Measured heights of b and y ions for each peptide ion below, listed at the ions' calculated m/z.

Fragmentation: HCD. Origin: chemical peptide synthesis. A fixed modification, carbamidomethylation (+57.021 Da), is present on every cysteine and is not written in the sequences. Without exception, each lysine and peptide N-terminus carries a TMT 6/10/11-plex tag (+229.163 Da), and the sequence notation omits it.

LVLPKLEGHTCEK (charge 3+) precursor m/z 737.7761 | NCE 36
343.254 63 b1
376.276 66 y1
442.323 63 b2
452.231 6 y5++
505.362 14 b5++
555.407 57 b3
561.904 10 b6++
626.426 29 b7++
654.936 14 b8++
665.349 29 y3
723.466 24 b9++
766.397 36 y4
773.990 14 b10++
828.961 100 y10++
885.503 45 y11++
903.456 17 y5
918.526 14 b12++
935.037 36 y12++
960.477 41 y6
1089.520 20 y7
1122.802 7 b6
1202.604 13 y8
1656.914 10 y10

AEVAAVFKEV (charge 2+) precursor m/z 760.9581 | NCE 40
301.207 38 b1
430.250 100 b2
529.318 47 b3
600.355 69 b4
604.387 32 y3
637.897 23 b8++
671.393 95 b5
702.419 17 b9++
751.455 47 y4
770.461 57 b6
850.524 19 y5
917.529 20 b7
921.561 19 y6
992.598 24 y7
1091.666 12 y8
1220.709 9 y9

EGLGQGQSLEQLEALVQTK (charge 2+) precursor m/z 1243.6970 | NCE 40
359.213 70 b1
376.276 92 y1
416.234 77 b2
477.323 97 y2
529.318 63 b3
586.340 50 b4
605.382 100 y3
704.450 63 y4
714.398 68 b5
771.420 39 b6
817.534 31 y5
888.572 32 y6
899.478 58 b7
986.510 46 b8
1017.614 20 y7
1099.594 26 b9
1130.698 12 y8
1228.637 32 b10
1258.757 7 y9
1356.696 23 b11
1387.799 5 y10
1469.780 7 b12
1500.883 1 y11
1587.916 2 y12
1598.822 11 b13
1669.859 7 b14
1782.943 2 b15
1882.012 1 b16

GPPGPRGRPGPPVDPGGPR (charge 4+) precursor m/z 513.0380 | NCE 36
175.119 3 y1
242.137 4 y5++
287.192 7 b1
384.244 3 b2
386.215 3 y4
386.895 2 b10+++
419.246 1 b11+++
446.238 2 y9++
483.267 76 y5
484.619 1 b13+++
502.801 3 b8++
522.962 100 b14+++
538.319 5 b4
574.320 3 b16+++
593.327 9 b17+++
598.294 3 y6
625.678 1 b18+++
697.363 1 y7
794.416 4 y8
891.468 1 y9

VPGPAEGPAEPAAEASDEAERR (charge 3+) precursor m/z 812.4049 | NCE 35
166.114 10 y2++
175.119 33 y1
266.154 7 y4++
329.239 100 b1
330.675 29 y5++
331.220 15 y2
388.188 2 y6++
426.291 3 b2
431.704 2 y7++
460.263 1 y3
467.223 10 y8++
483.313 21 b3
531.300 6 y4
531.744 2 y9++
567.263 4 y10++
602.781 2 y11++
651.308 41 y12++
651.403 12 b5
660.342 20 y5
715.829 3 y13++
751.348 1 y14++
775.369 1 y6
780.445 22 b6
799.874 9 y15++
828.385 35 y16++
837.467 44 b7
862.401 4 y7
892.906 7 y17++
928.424 7 y18++
933.438 8 y8
976.951 11 y19++
1005.462 11 y20++
1053.988 96 y21++
1062.481 5 y9
1131.048 3 b21++
1133.518 4 y10
1134.599 17 b10
1204.555 4 y11
1301.608 23 y12
1430.651 2 y13
1598.740 1 y15
1655.762 2 y16
1775.865 2 b17

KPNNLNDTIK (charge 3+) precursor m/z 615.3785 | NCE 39
294.218 40 b1++
376.276 95 y1
399.766 30 b3++
456.787 100 b4++
489.360 34 y2
513.329 37 b5++
570.351 37 b6++
587.428 61 b1
590.407 80 y3
627.864 88 b7++
629.354 10 y9++
678.388 24 b8++
705.434 35 y4
734.930 6 b9++
819.477 46 y5
912.567 9 b4
932.561 7 y6
1046.604 7 y7
1254.721 6 b7
1257.700 32 y9

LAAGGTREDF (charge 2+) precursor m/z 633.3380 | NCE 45
166.086 41 y1
281.113 13 y2
343.254 100 b1
414.291 82 b2
428.764 20 b7++
485.328 61 b3
493.285 6 b8++
542.350 51 b4
550.799 18 b9++
566.257 6 y4
599.371 57 b5
667.305 2 y5
700.419 21 b6
724.326 4 y6
781.348 9 y7
852.385 13 y8
923.422 23 y9

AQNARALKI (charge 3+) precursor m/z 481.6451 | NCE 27
132.102 4 y1
301.207 16 b1
385.727 39 b5++
415.295 100 y5++
421.246 12 b6++
429.266 14 b2
450.813 8 y6++
477.788 6 b7++
489.360 41 y2
543.309 29 b3
571.864 12 y8++
602.444 20 y3
614.346 16 b4
673.481 35 y4

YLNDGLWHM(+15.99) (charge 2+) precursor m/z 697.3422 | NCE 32
166.053 7 y1
303.112 41 y2
393.234 8 b1
489.191 9 y3
506.318 7 b2
614.819 18 b8++
620.361 6 b3
659.297 6 y5
735.387 38 b4
792.409 36 b5
905.493 100 b6
1091.572 58 b7

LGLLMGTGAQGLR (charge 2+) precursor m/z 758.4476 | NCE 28
175.119 46 y1
288.203 3 y2
343.254 89 b1
345.224 7 y3
400.276 32 b2
473.283 4 y4
513.360 62 b3
544.320 3 y5
601.342 12 y6
626.444 69 b4
702.389 9 y7
757.484 44 b5
759.411 100 y8
814.506 9 b6
890.451 45 y9
915.553 12 b7
972.575 7 b8
1003.535 37 y10
1043.612 11 b9
1116.619 11 y11
1171.671 14 b10
1173.641 57 y12
1228.692 10 b11
1341.776 16 b12

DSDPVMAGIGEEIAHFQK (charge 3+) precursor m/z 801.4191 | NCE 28
345.197 10 b1
376.276 42 y1
394.734 77 y4++
430.253 30 y5++
486.795 23 y6++
504.334 64 y2
547.256 100 b3
551.316 17 y7++
615.838 11 y8++
644.348 17 y9++
651.403 96 y3
729.401 16 y11++
743.377 41 b5
764.920 14 y12++
788.462 90 y4
830.440 13 y13++
859.499 57 y5
874.418 24 b6
876.427 62 b15++
928.501 59 y15++
945.455 34 b7
949.961 30 b16++
972.583 11 y6
1002.476 38 b8
1013.991 13 b17++
1101.625 12 y7
1115.560 22 b9
1287.689 23 y9
1430.667 13 b12

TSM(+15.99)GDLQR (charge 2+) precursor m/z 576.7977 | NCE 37
175.119 47 y1
303.178 4 y2
331.218 15 b1
416.262 100 y3
418.250 9 b2
531.289 11 y4
565.285 3 b3
588.310 10 y5
622.307 2 b4
737.334 33 b5
822.377 4 y7
850.418 10 b6
978.476 5 b7

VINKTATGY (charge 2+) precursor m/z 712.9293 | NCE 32
182.081 4 y1
239.103 5 y2
329.239 76 b1
340.150 5 y3
442.323 33 b2
457.315 34 b4++
507.839 55 b5++
543.358 100 b6++
556.366 17 b3
593.882 93 b7++
622.392 59 b8++
869.493 19 y6
913.624 6 b4
983.536 50 y7
1085.708 8 b6
1096.620 82 y8